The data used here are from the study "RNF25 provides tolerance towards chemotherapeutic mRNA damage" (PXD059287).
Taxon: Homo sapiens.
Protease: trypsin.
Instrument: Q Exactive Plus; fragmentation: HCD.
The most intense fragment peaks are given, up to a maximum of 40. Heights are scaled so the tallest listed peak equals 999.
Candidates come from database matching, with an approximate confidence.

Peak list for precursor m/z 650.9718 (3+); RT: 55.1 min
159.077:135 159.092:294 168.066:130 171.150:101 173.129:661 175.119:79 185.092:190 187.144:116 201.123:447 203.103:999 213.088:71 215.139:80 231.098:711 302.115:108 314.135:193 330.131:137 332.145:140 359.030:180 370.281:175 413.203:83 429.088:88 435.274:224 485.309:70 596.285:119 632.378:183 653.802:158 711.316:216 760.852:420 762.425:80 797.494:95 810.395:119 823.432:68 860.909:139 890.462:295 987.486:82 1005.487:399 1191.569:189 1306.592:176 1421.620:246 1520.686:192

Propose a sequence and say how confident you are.
TETVVDDWDEEFDR(+6)GK(+4) (0.99)

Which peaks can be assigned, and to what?
a2 203.103, b2 231.098, TV-CO internal 173.129, TV internal 201.123, y12++ 760.852, y8 1005.487, y7 890.462, Imm-W 159.092, y11 1421.620, y11++ 711.316, b3-H2O 314.135, y12 1520.686, y9 1191.569, y5 632.378, y10 1306.592, y3 370.281, y10++ 653.802, b3 332.145, y14++ 860.909, VDD internal 330.131, y9++ 596.285, y13++ 810.395, DW internal 302.115, b4-H2O 413.203, y8-H2O 987.486, b2-H2O 213.088, y4 485.309

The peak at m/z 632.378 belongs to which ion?
Assignment for m/z 632.378: y5, i.e. the last 5 residues (FDRGK), charge 1+.

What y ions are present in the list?
y3, y4, y5, y7, y8, y9, y10, y11, y12, y13 and y14.

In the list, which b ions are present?
b2 and b3.

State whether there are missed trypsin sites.
No, none.